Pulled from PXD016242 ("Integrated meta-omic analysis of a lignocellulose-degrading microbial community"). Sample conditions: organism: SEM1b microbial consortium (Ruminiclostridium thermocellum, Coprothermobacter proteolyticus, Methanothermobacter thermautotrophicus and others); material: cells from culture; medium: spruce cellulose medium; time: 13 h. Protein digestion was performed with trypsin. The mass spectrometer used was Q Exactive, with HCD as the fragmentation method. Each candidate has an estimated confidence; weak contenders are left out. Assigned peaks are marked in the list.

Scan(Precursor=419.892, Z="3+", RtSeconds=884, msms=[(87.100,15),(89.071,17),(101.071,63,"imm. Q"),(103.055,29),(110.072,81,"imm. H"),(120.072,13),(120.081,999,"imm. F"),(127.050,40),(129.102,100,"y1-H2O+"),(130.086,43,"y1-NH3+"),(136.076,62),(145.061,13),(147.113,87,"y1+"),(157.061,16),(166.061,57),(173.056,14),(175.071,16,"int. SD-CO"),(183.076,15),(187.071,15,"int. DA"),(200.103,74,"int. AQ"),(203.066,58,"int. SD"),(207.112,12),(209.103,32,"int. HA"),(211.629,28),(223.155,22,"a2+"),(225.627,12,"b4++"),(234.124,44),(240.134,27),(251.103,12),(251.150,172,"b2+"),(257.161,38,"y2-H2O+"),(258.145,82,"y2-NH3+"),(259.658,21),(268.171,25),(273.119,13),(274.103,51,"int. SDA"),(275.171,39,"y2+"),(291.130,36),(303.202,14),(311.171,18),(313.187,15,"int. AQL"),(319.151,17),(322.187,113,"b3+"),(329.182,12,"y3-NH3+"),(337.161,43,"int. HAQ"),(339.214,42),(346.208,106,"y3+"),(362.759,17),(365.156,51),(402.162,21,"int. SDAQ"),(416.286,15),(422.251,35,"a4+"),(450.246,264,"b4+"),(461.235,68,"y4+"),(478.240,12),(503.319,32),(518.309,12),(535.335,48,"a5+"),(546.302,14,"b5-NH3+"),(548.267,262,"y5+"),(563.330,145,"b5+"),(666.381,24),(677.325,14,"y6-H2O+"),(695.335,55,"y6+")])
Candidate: IHAQLFSDAQK
Probability correct: 0.99
Theoretical neutral mass: 1256.6513 Da
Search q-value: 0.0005
Taxon: Acetivibrio thermocellus